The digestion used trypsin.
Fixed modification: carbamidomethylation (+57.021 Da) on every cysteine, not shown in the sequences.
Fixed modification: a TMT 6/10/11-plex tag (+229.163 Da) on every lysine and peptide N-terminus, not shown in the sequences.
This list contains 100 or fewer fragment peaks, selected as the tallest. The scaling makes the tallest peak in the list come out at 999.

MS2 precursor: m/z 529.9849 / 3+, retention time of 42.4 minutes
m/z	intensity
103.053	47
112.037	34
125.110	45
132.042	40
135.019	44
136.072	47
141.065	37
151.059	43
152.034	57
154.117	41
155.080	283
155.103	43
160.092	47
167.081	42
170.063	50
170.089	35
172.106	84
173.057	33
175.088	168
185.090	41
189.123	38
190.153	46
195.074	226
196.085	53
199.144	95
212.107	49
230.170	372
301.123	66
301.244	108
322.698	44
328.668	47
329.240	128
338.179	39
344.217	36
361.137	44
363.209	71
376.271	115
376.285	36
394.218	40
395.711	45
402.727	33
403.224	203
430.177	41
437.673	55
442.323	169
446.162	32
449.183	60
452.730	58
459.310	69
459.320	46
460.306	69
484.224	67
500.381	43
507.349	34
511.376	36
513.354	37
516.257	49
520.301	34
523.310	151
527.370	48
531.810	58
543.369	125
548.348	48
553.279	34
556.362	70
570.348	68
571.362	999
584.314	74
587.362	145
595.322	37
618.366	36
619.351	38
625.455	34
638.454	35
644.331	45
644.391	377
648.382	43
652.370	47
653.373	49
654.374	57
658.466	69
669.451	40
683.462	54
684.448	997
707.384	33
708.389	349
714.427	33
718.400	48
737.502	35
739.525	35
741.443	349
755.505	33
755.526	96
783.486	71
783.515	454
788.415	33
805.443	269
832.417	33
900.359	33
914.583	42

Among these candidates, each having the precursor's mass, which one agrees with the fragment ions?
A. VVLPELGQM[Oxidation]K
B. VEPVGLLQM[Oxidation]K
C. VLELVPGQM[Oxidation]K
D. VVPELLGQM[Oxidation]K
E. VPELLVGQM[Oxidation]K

(C)

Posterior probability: 0.99
Matched peaks: 155.080 is int PG; 230.170 is intact tag; 301.244 is a1; 329.240 is b1; 376.271 is y1; 403.224 is y5++; 430.177 is int PGQM[Oxidation]; 442.323 is b2; 459.310 is y2-CH4SO; 523.310 is y2; 543.369 is a3; 571.362 is b3; 644.391 is y4-CH4SO; 684.448 is b4; 708.389 is y4; 741.443 is y5-CH4SO; 783.515 is b5; 788.415 is y5-NH3; 805.443 is y5